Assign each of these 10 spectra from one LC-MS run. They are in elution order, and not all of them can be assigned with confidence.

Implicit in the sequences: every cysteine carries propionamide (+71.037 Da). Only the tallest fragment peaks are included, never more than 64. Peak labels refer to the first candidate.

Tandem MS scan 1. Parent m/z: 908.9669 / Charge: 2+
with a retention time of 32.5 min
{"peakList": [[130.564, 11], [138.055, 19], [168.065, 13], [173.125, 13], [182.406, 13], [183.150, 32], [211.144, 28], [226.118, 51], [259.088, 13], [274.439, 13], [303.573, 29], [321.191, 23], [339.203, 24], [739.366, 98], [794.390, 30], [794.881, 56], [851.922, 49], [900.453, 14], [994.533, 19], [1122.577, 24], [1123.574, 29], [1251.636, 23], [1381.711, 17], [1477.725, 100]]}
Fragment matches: y8 = 994.533; y11 = 1251.636; y13 = 1477.725; y13++ = 739.366; y15++ = 851.922; b2 = 211.144; b3 = 339.203; y14-H2O++ = 794.390; y14-NH3++ = 794.881; b3-H2O = 321.191; a2 = 183.150; internal PQ = 226.118
Plausible peptides: {"LPQPEEGATYEGIQRK selected as M+1": "90%"}
Modifications: none | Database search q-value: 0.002 | Organism: Bos taurus | Measured neutral mass: 1815.919 Da (M+1 peak) | Order taken from the database: P4-E5, E6-A8, T9-K16

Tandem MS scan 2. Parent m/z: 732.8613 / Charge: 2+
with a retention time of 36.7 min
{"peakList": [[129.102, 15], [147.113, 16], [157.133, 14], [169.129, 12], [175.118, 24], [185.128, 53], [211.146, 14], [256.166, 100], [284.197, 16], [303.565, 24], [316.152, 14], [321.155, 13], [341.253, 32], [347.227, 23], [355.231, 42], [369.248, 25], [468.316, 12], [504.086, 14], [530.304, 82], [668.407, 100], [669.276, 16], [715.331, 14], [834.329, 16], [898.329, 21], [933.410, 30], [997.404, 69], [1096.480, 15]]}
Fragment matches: y1 = 147.113; y2 = 321.155; y6 = 669.276; y8 = 898.329; y9 = 997.404; y10 = 1096.480; b2 = 185.128; b3 = 256.166; b4 = 369.248; b5 = 468.316; y1-H2O = 129.102; y9-CH4SO = 933.410; a2 = 157.133; a4 = 341.253; internal ALV = 284.197; internal AALV = 355.231
Plausible peptides: {"IAALVVDNGSGM[Oxidation]CK": "99%"}
Modifications: oxidation on M12 | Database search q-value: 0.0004 | Organism: Bos taurus | Measured neutral mass: 1463.708 Da | Order taken from the database: I1-A2, D7-N8, G9-M12

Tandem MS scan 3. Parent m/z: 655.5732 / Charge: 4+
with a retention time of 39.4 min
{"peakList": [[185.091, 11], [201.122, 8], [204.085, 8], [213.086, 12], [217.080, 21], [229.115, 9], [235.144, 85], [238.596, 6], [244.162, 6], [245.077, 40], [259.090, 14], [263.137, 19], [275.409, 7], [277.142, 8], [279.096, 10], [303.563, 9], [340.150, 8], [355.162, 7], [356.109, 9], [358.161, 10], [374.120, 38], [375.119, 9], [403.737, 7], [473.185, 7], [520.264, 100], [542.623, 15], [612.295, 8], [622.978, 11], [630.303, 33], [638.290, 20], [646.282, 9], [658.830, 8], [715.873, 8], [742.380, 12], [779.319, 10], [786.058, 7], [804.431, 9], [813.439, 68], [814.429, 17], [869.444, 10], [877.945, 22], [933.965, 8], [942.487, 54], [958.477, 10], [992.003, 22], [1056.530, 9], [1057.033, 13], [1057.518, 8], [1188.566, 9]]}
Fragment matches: y5 = 630.303; y8 = 958.477; y10 = 1188.566; y11++ = 658.830; y14++ = 813.439; y14+++ = 542.623; y15++ = 877.945; y16++ = 942.487; y17++ = 992.003; y18++ = 1056.530; y20+++ = 786.058; b2 = 263.137; y5-H2O = 612.295; y7-H2O = 869.444; y14-H2O++ = 804.431; y16-NH3++ = 933.965; a2 = 235.144; internal EV-CO = 201.122; internal DE-CO = 217.080; internal EV = 229.115; internal DE = 245.077; internal EE = 259.090; internal YD = 279.096; internal EEV-H2O = 340.150; internal EEV = 358.161; internal DEEV = 473.185; y18++ isotope = 1057.033
Plausible peptides: {"VYDEEVEEPVLKTEAEKPEQEK selected as M+1": "90%"}
Modifications: none | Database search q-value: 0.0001 | Measured neutral mass: 2618.264 Da (M+1 peak) | Order taken from the database: V1-Y2, D3-E4, P9-L11, T13-E14, A15-K17, P18-K22

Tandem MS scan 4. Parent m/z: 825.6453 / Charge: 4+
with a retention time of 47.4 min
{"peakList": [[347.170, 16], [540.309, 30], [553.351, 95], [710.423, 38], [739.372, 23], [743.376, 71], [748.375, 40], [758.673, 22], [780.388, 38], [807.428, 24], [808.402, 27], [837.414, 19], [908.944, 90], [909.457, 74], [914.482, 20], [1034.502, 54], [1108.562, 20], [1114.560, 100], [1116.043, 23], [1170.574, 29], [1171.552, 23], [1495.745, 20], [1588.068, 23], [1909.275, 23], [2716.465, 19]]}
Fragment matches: y8 = 914.482; y11 = 1171.552; y14 = 1495.745; y14++ = 748.375; y17++ = 908.944; y21++ = 1114.560; y21+++ = 743.376; y14-H2O++ = 739.372; y15-NH3++ = 808.402; internal FAQ = 347.170
Plausible peptides: {"AQYSM[Oxidation]AGFAQPSNLPSHPVQAADHLDSISSR selected as M+1": "60%"}
Measured neutral mass: 3298.552 Da (M+1 peak)

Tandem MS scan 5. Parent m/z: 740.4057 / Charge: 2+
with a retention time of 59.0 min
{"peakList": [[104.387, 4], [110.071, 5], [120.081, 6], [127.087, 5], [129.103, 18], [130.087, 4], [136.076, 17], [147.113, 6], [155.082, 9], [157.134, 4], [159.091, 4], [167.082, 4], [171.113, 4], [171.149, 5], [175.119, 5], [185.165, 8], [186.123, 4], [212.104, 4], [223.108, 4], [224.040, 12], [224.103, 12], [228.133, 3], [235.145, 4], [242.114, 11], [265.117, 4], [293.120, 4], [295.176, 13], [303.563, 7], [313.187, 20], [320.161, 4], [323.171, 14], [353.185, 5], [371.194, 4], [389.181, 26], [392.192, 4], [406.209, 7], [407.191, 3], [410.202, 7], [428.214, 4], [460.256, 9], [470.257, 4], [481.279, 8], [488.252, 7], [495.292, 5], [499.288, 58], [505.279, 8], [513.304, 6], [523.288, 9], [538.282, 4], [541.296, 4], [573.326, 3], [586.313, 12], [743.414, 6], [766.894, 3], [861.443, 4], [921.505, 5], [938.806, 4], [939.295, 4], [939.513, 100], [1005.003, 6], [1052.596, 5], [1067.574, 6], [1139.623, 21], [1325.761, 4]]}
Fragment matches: y1 = 147.113; y5 = 499.288; y6 = 586.313; y9 = 939.513; y9++ = 470.257; y10 = 1052.596; y11 = 1139.623; b2 = 155.082; b3 = 242.114; b5 = 428.214; b6 = 541.296; y1-H2O = 129.103; y1-NH3 = 130.087; y5-H2O = 481.279; y9-H2O = 921.505; b3-H2O = 224.103; b4-H2O = 323.171; b5-H2O = 410.202; b6-H2O = 523.288; a2 = 127.087; a6 = 513.304; internal PSVS = 371.194; internal PE[Methyl]LSP = 538.282
Plausible peptides: {"GPSVSIPE[Methyl]LSPPGTK": "85%"}
Modifications: methylation on E8 | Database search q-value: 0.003 | Organism: Bos taurus | Measured neutral mass: 1478.797 Da | Order taken from the database: G1-P2, P7-L9, P11-T14

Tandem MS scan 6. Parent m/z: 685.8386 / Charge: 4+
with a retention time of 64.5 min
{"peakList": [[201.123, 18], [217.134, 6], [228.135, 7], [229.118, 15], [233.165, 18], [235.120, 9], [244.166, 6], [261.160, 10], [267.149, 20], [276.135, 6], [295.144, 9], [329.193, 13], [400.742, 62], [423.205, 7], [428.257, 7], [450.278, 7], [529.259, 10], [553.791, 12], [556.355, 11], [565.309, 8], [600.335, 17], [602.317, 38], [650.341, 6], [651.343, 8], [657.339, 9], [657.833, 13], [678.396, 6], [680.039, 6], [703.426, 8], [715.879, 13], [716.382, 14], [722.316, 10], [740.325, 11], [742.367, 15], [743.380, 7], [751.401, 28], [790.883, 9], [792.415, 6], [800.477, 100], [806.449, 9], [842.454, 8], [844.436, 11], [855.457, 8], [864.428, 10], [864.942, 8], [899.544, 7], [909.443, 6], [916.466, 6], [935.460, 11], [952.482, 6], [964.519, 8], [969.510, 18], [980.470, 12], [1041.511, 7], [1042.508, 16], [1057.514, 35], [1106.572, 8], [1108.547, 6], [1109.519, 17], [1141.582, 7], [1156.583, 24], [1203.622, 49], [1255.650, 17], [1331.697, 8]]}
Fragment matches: y5 = 565.309; y6 = 678.396; y7 = 806.449; y8 = 969.510; y9 = 1106.572; y9++ = 553.791; y10 = 1203.622; y10++ = 602.317; y11 = 1331.697; y12++ = 715.879; y13++ = 751.401; y14++ = 844.436; y16++ = 916.466; b2 = 295.144; b3 = 423.205; b6 = 740.325; y8-NH3 = 952.482; y11-H2O++ = 657.339; y11-NH3++ = 657.833; y19-NH3++ = 1042.508; b6-H2O = 722.316; a2 = 267.149; y12++ isotope = 716.382
Plausible peptides: {"FFQSETPAGSWAVQPHYQLATAFR selected as M+1": "99%"}
Modifications: none | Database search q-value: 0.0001 | Organism: Bos taurus | Measured neutral mass: 2739.325 Da (M+1 peak) | Order taken from the database: S4-T6, P7-A8, G9-S10, A20-R24

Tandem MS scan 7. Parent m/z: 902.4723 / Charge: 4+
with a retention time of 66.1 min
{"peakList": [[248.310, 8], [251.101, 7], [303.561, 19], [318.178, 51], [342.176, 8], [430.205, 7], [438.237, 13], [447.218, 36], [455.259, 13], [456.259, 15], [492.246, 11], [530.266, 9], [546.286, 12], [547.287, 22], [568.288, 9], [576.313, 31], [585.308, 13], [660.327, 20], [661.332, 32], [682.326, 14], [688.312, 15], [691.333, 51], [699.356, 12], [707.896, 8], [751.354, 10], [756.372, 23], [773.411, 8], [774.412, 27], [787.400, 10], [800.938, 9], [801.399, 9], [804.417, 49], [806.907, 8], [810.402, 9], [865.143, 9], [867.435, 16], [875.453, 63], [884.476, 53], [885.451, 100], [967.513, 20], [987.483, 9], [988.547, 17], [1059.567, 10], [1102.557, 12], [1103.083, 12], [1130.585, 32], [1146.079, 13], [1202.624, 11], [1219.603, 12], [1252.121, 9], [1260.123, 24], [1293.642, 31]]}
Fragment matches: y5 = 576.313; y6 = 691.333; y7 = 804.417; y8 = 875.453; y8++ = 438.237; y9 = 988.547; y11 = 1202.624; b7 = 688.312; b8 = 801.399; b23++ = 1260.123; y7-NH3 = 787.400; y20-NH3++ = 1146.079
Plausible peptides: {"IDSGSEVIVGVNKYQLEKEESVDVLAIDNTSVR selected as M+1": "90%"}
Modifications: none | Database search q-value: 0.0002 | Organism: Bos taurus | Measured neutral mass: 3605.860 Da (M+1 peak) | Order taken from the database: I1-V7, V9-V22, N29-R33

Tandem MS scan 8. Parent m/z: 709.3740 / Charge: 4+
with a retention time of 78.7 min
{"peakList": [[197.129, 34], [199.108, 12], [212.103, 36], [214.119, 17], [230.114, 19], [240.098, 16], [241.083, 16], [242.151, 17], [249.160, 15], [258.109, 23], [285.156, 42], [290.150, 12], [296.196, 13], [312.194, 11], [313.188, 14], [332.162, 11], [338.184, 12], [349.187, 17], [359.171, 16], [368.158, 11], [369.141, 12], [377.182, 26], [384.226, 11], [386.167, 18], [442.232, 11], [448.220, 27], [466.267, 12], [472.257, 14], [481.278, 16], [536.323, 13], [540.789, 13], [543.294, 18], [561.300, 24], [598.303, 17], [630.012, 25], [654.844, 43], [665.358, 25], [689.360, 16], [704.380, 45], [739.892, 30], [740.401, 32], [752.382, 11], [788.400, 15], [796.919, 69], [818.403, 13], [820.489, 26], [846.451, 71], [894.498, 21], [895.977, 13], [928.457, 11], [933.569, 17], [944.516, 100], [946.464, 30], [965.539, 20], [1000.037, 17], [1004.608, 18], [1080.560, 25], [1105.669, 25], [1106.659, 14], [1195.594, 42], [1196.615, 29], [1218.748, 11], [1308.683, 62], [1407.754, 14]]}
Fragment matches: y2 = 338.184; y4 = 536.323; y5 = 665.358; y7 = 894.498; y8 = 965.539; y9 = 1080.560; y9++ = 540.789; y10 = 1195.594; y10++ = 598.303; y11 = 1308.683; y11++ = 654.844; y12 = 1407.754; y12++ = 704.380; y13++ = 739.892; y14++ = 796.919; y15++ = 846.451; y16++ = 895.977; y17++ = 944.516; y17+++ = 630.012; b3 = 230.114; b4 = 377.182; b5 = 448.220; b6 = 561.300; b7 = 689.360; b8 = 818.403; b9 = 946.464; y14-NH3++ = 788.400; y18-NH3++ = 1000.037; b3-H2O = 212.103; b4-H2O = 359.171; b6-H2O = 543.294; b9-H2O = 928.457; a4 = 349.187; internal PV = 197.129; internal VN = 214.119; internal QE-H2O = 240.098; internal LQ = 242.151; internal QE = 258.109; internal VNA = 285.156; internal AFA = 290.150; internal PVV = 296.196; internal ALQ = 313.188; internal QEQ-H2O = 368.158; internal VVNA = 384.226; internal QEQ = 386.167; internal ALQE = 442.232; internal PVVNA = 481.278
Plausible peptides: {"ASAFALQEQPVVNAVIDDATKEVVYR selected as M+1": "99%"}
Modifications: none | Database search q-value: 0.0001 | Organism: Bos taurus | Measured neutral mass: 2833.467 Da (M+1 peak) | Order taken from the database: A1-A3, T20-K21, Y25-R26

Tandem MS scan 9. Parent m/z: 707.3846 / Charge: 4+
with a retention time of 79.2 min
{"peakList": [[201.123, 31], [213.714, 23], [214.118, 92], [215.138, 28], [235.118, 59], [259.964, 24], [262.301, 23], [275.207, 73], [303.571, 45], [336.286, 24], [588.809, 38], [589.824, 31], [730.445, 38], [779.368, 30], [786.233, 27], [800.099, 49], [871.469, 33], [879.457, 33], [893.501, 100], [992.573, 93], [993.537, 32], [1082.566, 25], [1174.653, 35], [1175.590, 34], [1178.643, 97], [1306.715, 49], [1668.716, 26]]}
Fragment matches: y2 = 275.207; y6 = 730.445; y7 = 893.501; y8 = 992.573; y9 = 1178.643; y9++ = 589.824; y10 = 1306.715; y18++ = 1082.566; y20+++ = 800.099; y22+++ = 871.469; b2 = 214.118; internal VT = 201.123; internal TL = 215.138; internal PH = 235.118
Plausible peptides: {"NVTLPHLESQSLSIQWVYNILDKK selected as M+1": "90%"}
Modifications: none | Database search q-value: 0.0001 | Organism: Bos taurus | Measured neutral mass: 2825.509 Da (M+1 peak) | Order taken from the database: N1-V2, T3-L4, P5-H6, L7-I14, N19-D22

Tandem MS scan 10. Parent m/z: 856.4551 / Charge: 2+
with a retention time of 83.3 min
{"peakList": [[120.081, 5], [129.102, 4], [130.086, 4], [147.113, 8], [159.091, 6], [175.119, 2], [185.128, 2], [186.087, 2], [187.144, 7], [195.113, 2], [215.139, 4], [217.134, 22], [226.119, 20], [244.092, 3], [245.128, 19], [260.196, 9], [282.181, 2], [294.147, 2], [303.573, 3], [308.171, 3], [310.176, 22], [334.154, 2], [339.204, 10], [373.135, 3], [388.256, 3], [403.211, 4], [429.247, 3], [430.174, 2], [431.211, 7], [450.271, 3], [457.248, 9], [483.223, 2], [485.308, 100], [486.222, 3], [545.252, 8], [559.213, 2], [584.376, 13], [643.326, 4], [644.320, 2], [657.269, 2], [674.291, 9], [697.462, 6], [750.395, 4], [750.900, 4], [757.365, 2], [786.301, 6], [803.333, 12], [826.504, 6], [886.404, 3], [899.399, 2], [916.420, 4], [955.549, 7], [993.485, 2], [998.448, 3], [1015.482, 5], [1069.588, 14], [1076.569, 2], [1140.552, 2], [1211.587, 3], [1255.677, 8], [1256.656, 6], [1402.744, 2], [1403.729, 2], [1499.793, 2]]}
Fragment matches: y1 = 147.113; y2 = 260.196; y3 = 388.256; y4 = 485.308; y5 = 584.376; y6 = 697.462; y7 = 826.504; y8 = 955.549; y9 = 1069.588; y10 = 1255.677; y11 = 1402.744; y12 = 1499.793; y12++ = 750.395; b3 = 310.176; b4 = 457.248; b5 = 643.326; b6 = 757.365; b7 = 886.404; y1-H2O = 129.102; y1-NH3 = 130.086; b2-H2O = 195.113; a2 = 185.128; a3 = 282.181; a4 = 429.247; internal PF-CO = 217.134; internal PQ = 226.119; internal NE = 244.092; internal PF = 245.128; internal FW = 334.154; internal PQI = 339.204; internal NEE = 373.135; internal WNE = 430.174; internal PFW = 431.211; internal NEEI = 486.222; internal PFWN = 545.252; internal WNEE = 559.213; internal PFWNE = 674.291; internal PFWNEE = 803.333; immonium F = 120.081; immonium W = 159.091; y12++ isotope = 750.900
Plausible peptides: {"[Formyl]-ALPFWNEEIVPQIK": "90%"}
Modifications: formylation on the N-terminus | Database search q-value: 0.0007 | Organism: Bos taurus | Measured neutral mass: 1710.896 Da | Order taken from the database: A1-L2

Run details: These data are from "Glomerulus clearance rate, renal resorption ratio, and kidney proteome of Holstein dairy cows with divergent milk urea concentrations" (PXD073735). In terms of species, the sample is from Bos taurus. Conditions of this sample: strain: German Holstein; material: kidney cortex and medulla; medium: total mixed ration, 15% crude protein. Proteolysis: trypsin. Note that the instrument was Q Exactive HF.